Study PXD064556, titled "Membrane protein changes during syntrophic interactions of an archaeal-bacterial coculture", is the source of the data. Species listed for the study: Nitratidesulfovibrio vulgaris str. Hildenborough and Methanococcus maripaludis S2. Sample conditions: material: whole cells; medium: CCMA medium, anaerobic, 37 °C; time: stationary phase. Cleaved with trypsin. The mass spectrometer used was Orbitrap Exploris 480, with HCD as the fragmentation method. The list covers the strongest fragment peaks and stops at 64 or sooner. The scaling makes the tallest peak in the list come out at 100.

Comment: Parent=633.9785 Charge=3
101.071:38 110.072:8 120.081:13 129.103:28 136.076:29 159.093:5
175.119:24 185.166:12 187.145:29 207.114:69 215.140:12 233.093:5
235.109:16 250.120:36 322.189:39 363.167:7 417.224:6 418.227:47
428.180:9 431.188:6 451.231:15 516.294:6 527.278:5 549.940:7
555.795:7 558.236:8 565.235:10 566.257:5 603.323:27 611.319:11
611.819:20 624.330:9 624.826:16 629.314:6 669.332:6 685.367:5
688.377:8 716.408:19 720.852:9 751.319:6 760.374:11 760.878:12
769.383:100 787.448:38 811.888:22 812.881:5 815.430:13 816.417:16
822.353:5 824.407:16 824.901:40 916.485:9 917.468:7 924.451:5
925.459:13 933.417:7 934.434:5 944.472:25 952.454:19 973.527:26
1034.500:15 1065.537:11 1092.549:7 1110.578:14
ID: SFQPNTDHWALSVQNR
ID confidence: almost certain, 99%
Other possibilities: none
Modified residues: none | Theoretical neutral mass: 1898.9024 Da | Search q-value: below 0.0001 | Order not shown by the fragments: S1-F2, N5-D7, Q14-N15
Peak annotations: 769.383 is y13++; 207.114 is a2; 824.901 is y14-NH3++; 787.448 is y7; 101.071 is Imm-Q; 603.323 is y5; 973.527 is y8; 175.119 is y1; 716.408 is y6; 235.109 is b2; 824.407 is y14-H2O++; 1110.578 is y9; 120.081 is Imm-F; 760.878 is y13-NH3++; 760.374 is y13-H2O++; 565.235 is internal PNTDH; 720.852 is y12++; 428.180 is internal PNTD; 110.072 is Imm-H; 363.167 is b3; 555.795 is y9++; 417.224 is y3; 751.319 is internal PNTDHW; 516.294 is y4; 159.093 is Imm-W